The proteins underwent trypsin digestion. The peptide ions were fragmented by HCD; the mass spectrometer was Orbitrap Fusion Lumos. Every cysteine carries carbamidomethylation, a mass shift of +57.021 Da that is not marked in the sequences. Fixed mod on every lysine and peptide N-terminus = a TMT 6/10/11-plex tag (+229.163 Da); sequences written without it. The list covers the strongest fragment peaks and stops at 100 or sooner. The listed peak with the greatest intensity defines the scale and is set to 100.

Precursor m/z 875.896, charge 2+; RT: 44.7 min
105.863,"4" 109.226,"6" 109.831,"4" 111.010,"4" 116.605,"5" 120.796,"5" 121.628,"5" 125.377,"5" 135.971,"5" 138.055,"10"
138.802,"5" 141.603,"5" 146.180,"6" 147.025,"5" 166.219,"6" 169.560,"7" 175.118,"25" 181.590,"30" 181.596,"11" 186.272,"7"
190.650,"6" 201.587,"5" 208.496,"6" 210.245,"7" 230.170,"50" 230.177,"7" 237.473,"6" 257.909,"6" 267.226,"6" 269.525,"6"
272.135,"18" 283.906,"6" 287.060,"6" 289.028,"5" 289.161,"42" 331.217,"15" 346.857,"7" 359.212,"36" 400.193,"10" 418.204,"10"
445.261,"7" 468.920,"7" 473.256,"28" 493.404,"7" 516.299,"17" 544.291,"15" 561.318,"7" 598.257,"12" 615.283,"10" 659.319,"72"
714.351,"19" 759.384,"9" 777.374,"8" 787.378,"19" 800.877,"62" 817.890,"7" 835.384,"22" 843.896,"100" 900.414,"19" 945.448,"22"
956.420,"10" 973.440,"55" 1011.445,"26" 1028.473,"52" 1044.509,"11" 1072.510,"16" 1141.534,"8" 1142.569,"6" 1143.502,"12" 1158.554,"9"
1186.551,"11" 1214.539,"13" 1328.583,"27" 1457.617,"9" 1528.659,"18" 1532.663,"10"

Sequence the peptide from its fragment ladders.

The 2+ precursor at m/z 875.896 corresponds to a neutral mass of 1749.777 Da.

y series, read from the C-terminus, beginning at water plus a proton (19.018):
y1 175.118: +156.100 = R
y2 289.161: +114.043 = N
y3 418.204: +129.043 = E
Spacing between the final y ion and MH+: 1332.58 = a gap (residues unknown)

Series: b; read from: N-terminus; start: a proton (1.007):
b1 359.212: +358.205 = E with the terminal +229.16
b2 473.256: +114.044 = N
b3 544.291: +71.035 = A
b4 659.319: +115.028 = D
b5 787.378: +128.059 = Q
b 973.440: +186.062 = maybe W, or A + D, or E + G; order not shown
b 1072.510: +99.070 = V
b 1186.551: +114.041 = N

Across the two ladders, b 1186.551 to the complement of y 418.204: 147.04 = M(+15.99)

Putting the steps together: ENADQ{186.062}VNM(ox)ENR. This is not a full sequence.

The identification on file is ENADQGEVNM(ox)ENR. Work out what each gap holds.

The gap of 186.062 is GE, calculated 186.064.
Calculated mass 1749.779 Da; observed 1749.777 Da.

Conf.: almost certain, 99%
Peak annotations: 175.118 [y1], 230.170 [cleaved tag], 272.135 [y2-NH3], 289.161 [y2], 331.217 [a1], 359.212 [b1], 400.193 [y3-H2O], 418.204 [y3], 445.261 [a2], 473.256 [b2], 516.299 [a3], 544.291 [b3], 615.283 [y5-CH4SO], 659.319 [b4], 714.351 [y6-CH4SO], 759.384 [a5], 787.378 [b5], 843.896 [precursor-CH4SO²⁺], 900.414 [y8-CH4SO], 945.448 [a7], 956.420 [b7-NH3], 973.440 [b7], 1028.473 [y9-CH4SO], 1044.509 [a8], 1072.510 [b8], 1143.502 [y10-CH4SO], 1158.554 [a9], 1186.551 [b9], 1214.539 [y11-CH4SO], 1328.583 [y12-CH4SO]